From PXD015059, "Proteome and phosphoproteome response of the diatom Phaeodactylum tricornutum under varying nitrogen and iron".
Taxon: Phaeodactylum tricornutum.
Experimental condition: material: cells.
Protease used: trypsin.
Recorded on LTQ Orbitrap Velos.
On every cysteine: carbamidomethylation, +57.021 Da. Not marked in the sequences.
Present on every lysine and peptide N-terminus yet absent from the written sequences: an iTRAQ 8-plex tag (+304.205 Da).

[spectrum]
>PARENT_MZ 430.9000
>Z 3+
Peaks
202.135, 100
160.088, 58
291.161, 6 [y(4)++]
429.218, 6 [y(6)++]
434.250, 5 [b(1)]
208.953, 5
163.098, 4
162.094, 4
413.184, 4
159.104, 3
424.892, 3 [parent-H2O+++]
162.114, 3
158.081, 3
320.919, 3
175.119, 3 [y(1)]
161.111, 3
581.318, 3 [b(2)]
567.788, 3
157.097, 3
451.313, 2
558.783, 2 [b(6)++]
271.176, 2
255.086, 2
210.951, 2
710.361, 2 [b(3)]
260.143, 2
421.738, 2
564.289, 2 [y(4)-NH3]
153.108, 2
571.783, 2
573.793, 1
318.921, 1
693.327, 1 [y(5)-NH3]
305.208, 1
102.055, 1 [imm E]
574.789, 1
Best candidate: EFESYRR (fairly high, 90%)
Precursor error: +8.6 ppm; Bonds covered: 4 of 6; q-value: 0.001; Protein: 30S ribosomal protein S15 (PHATRDRAFT_9411, B7FR18); Location: 63-69; Residues whose order the peaks leave open: S4-R6